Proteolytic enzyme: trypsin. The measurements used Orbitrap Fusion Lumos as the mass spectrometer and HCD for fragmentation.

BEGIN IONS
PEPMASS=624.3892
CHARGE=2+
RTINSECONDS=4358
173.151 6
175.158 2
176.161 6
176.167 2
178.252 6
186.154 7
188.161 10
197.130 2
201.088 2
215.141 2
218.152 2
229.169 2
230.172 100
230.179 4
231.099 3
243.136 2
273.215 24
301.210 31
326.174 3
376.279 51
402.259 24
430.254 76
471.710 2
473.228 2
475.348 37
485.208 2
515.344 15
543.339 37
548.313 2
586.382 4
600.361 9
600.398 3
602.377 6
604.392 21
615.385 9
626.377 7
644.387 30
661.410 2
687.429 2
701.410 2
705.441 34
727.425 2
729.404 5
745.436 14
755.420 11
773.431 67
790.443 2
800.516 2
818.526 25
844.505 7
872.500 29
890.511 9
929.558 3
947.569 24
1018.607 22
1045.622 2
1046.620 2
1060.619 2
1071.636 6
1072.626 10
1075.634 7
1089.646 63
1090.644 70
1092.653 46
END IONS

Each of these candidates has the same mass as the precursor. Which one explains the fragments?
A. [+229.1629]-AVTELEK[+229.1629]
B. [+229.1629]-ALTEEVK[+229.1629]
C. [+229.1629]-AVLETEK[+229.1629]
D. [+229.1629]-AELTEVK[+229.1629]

D
The number of matched b and y ions is 4 for A, 9 for B, 4 for C and 12 for D.

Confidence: 99%
Explained peaks:
376.279: y1
475.348: y2
604.392: y3
705.441: y4
818.526: y5
947.569: y6
301.210: b1
430.254: b2
543.339: b3
644.387: b4
773.431: b5
872.500: b6
586.382: y3-H2O
687.429: y4-H2O
800.516: y5-H2O
929.558: y6-H2O
626.377: b4-H2O
755.420: b5-H2O
273.215: a1
402.259: a2
515.344: a3
745.436: a5
844.505: a6
615.385: precursor-H2O++
197.130: internal-LT-H2O
215.141: internal-LT
231.099: internal-TE
243.136: internal-EL
473.228: internal-ELTE
230.172: whole tag